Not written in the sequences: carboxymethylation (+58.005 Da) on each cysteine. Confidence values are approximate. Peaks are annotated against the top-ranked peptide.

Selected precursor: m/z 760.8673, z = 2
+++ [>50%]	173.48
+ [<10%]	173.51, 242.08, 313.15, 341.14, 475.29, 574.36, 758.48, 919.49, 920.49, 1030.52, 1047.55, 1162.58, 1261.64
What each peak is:
b3-H2O: 242.08
b4-H2O: 341.14
y4: 475.29
y5: 574.36
y7: 758.48
y8: 919.49
y9-NH3: 1030.52
y9: 1047.55
y10: 1162.58
y11: 1261.64
Call: GDSVDQCALVQSIK
Posterior probability: 99%
Monoisotopic mass: 1519.7188 Da
Precursor mass error: +0.8 ppm
Matched intensity: 16%
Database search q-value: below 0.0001
Measured neutral mass: 1519.720 Da

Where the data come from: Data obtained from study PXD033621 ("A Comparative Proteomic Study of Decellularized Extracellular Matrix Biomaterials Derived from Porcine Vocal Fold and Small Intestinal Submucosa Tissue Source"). Source organism: Sus scrofa. Recorded for this sample: material: vocal fold; treatment: native (not decellularized). enzyme=trypsin. The data come from Orbitrap Fusion.